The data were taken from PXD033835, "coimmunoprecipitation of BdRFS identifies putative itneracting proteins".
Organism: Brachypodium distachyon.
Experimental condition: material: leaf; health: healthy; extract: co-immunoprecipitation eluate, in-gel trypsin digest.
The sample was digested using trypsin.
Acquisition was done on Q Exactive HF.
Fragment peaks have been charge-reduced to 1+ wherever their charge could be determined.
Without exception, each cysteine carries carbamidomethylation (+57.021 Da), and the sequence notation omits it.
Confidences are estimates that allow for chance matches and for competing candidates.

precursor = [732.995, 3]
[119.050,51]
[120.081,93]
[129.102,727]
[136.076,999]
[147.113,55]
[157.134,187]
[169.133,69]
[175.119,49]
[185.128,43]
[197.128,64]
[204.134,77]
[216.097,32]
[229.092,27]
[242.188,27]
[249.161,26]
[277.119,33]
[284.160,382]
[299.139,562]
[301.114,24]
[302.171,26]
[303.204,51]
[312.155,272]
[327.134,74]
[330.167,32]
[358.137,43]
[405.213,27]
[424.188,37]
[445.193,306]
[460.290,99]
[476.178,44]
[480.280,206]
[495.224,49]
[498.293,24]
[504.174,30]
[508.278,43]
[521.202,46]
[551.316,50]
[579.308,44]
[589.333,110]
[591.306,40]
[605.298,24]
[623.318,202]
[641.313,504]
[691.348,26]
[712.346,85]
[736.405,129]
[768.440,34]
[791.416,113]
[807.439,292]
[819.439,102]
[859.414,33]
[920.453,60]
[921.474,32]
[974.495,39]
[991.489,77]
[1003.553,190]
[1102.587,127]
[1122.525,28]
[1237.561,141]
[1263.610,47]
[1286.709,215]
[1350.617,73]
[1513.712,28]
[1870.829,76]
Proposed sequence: YYGGNEYIDMAESLCQKR [very strong, 99%]
Modified residues: only the fixed ones
Calculated mass: 2195.9616 Da
Share of listed intensity explained: 34%
Protein: Serine hydroxymethyltransferase (LOC100843106, I1GNI8)
Species: Brachypodium distachyon
Order not shown by the fragments: G3-E6, Y7-I8, S13-L14, C15-K17
Peaks accounted for:
ion	m/z
imm(Y)	136.076
y1	175.119
internal GGN	229.092
a2	299.139
internal GNE	301.114
internal ESL-18	312.155
b2	327.134
internal ESL	330.167
internal GGNE	358.137
y4	591.306
y6	791.416
y7	920.453
y8	991.489
y9	1122.525
y10	1237.561
y12	1513.712
y16	1870.829